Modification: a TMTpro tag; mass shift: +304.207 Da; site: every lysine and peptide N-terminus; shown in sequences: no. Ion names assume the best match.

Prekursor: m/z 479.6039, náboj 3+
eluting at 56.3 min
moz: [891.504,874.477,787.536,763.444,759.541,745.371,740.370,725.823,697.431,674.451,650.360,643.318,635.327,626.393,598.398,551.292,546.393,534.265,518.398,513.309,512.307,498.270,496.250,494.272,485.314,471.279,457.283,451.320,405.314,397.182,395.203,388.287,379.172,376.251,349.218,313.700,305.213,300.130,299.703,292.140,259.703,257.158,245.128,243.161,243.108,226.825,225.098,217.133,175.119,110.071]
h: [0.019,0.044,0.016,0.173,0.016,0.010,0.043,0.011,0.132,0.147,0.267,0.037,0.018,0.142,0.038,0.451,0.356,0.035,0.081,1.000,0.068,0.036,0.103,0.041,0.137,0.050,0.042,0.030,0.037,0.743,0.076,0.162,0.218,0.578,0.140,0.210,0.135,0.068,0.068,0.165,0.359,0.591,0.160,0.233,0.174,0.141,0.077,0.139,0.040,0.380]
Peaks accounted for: 110.071 = imm(H) | 217.133 = internal PF-CO | 225.098 = y2-H2O | 243.108 = y2 | 245.128 = internal PF | 257.158 = b2++ | 292.140 = internal PGH | 300.130 = y3 | 305.213 = intact tag | 313.700 = b3++ | 349.218 = b4++ | 376.251 = b1 | 379.172 = y4-H2O | 397.182 = y4 | 471.279 = b6++ | 485.314 = a2 | 496.250 = y5 | 498.270 = internal PFVPG | 513.309 = b2 | 598.398 = a3 | 626.393 = b3 | 635.327 = internal PFVPGH | 643.318 = y6 | 697.431 = b4 | 740.370 = y7
Proposed sequence: AHLAPFVPGHS 99%
PTMs: only the fixed ones | Chemical formula: C61[13C]7H102N16[15N]2O16 | Calculated mass: 1435.7897 Da | Precursor error: +0.1 ppm | Bond coverage: 9 of 10 | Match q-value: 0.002 | Cleavage: one end was not made by the enzyme | Order not fixed by the main ion series: H10-S11

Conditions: Protease used: trypsin. Acquisition instrument: Orbitrap Fusion Lumos.